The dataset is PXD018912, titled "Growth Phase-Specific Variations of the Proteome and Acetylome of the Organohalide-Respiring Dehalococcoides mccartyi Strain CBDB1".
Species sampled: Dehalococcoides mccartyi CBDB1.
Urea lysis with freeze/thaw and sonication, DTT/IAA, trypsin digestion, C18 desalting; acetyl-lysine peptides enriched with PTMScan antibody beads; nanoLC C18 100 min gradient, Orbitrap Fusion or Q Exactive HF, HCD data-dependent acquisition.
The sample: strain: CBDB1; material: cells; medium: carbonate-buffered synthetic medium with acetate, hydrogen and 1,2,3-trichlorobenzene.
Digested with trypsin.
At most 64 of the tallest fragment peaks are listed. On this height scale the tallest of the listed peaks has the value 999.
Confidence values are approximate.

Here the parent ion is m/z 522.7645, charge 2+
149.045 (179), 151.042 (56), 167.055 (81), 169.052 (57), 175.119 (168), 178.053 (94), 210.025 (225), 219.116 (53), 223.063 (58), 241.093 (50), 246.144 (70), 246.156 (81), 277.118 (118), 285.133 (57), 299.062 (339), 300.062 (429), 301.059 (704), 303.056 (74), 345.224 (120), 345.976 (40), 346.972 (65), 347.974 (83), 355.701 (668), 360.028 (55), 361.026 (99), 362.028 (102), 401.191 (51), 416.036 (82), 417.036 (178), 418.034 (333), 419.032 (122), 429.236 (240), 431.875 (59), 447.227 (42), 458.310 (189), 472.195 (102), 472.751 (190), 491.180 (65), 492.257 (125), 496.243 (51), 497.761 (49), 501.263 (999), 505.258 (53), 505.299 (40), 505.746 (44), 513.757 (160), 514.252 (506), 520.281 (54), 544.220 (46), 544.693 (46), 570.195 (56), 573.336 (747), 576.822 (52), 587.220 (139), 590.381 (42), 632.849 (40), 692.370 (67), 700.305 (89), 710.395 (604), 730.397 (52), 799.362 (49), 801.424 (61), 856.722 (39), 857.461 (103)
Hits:
  (carb)-GSFHDIVAR: more likely than not
Precursor neutral mass: 1043.514 Da
Peak identities:
149.045 179 none
151.042 56 none
167.055 81 none
169.052 57 none
175.119 168 y1
178.053 94 none
210.025 225 none
219.116 53 none
223.063 58 none
241.093 50 none
246.144 70 none
246.156 81 y2
277.118 118 none
285.133 57 int. FH
299.062 339 none
300.062 429 none
301.059 704 none
303.056 74 none
345.224 120 y3
345.976 40 none
346.972 65 none
347.974 83 none
355.701 668 y6++
360.028 55 none
361.026 99 none
362.028 102 none
401.191 51 none
416.036 82 none
417.036 178 none
418.034 333 none
419.032 122 none
429.236 240 y7++
431.875 59 none
447.227 42 none
458.310 189 y4
472.195 102 b4
472.751 190 y8++
491.180 65 none
492.257 125 none
496.243 51 none
497.761 49 none
501.263 999 none
505.258 53 none
505.299 40 none
505.746 44 none
513.757 160 p-H2O++
514.252 506 p-NH3++
520.281 54 none
544.220 46 none
544.693 46 none
570.195 56 none
573.336 747 y5
576.822 52 none
587.220 139 b5
590.381 42 none
632.849 40 none
692.370 67 none
700.305 89 b6
710.395 604 y6
730.397 52 none
799.362 49 none
801.424 61 none
856.722 39 none
857.461 103 y7